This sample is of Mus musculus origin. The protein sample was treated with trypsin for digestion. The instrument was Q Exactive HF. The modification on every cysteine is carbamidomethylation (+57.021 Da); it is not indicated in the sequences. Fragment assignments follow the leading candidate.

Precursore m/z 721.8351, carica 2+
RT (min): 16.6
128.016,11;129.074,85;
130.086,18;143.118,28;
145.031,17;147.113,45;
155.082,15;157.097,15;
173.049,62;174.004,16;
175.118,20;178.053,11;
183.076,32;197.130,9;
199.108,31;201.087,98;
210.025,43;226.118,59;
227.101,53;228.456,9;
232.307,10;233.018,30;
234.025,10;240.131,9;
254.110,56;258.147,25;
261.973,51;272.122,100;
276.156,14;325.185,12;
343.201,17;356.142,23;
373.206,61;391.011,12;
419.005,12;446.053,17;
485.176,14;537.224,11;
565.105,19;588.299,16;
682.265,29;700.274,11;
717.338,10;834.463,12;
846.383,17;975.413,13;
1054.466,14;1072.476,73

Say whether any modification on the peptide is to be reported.
No, there is none to report.

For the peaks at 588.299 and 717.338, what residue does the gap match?
Difference 129.039, in line with glutamate (E) (residue mass 129.043).

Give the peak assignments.
y1 +K (147.113) | y2 +E (276.156) | y3 +P (373.206) | y6 +GGT (588.299) | y7 +E (717.338) | y8 +E (846.383) | y9 +E (975.413) | y10 +P (1072.476) | b2 +EA (201.087) | b3 +A (272.122) | y1-17 (130.086) | y2-18 (258.147) | y10-18 (1054.466) | b2-18 (183.076) | b3-18 (254.110) | internal TP (199.108) | internal PE (227.101) | internal PEE (356.142)

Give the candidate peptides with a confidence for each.
EAAVPEEEGGTPEK, probability 0.99

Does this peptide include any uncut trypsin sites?
No site was missed.

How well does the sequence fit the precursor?
The calculated m/z is 721.8359, so the error is -1.1 ppm.

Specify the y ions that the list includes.
y1, y2, y3, y6, y7, y8, y9 and y10.